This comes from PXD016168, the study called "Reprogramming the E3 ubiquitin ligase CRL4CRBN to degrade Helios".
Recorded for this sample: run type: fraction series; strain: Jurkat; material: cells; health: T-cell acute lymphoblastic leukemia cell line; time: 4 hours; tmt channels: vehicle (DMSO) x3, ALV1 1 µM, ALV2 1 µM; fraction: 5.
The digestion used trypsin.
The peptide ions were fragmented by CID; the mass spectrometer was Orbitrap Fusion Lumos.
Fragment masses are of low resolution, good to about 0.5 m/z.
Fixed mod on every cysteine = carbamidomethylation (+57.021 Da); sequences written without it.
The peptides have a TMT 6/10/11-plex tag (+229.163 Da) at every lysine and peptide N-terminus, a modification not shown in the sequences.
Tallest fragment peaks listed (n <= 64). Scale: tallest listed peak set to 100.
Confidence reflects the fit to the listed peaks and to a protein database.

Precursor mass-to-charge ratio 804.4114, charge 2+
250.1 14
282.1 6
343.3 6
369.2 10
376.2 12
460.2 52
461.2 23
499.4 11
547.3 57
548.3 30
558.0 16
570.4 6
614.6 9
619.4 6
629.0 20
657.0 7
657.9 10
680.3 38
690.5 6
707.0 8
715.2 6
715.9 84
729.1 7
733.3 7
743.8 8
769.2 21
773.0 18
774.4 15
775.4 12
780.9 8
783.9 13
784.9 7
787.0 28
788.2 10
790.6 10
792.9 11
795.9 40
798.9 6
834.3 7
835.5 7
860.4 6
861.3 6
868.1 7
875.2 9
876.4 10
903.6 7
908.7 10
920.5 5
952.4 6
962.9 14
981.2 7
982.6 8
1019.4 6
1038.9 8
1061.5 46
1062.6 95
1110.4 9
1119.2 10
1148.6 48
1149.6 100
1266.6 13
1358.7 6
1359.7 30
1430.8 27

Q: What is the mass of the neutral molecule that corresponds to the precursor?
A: It comes to 1606.808 Da, via (m/z − 1.00728) × 2.

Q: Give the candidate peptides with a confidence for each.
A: IGVGAM(+15.99)TWSPLAC
Confidence: high

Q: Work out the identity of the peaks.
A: y2 250.1; b1 343.3; y4 460.2; b3 499.4; y5 547.3; y6-H2O 715.2; y6 733.3; b6 774.4; y7 834.3; b8 1061.5; b9 1148.6; b11 1358.7

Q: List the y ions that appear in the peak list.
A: y2, y4, y5, y6 and y7.

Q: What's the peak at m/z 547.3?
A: Peak m/z 547.3 -> y5: the last 5 residues (SPLAC), charge 1+.

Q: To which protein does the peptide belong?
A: Voltage-gated potassium channel subunit beta-1 (KCNAB1, Q14722), residues 288 to 300; number of other genes with the same peptide: 1.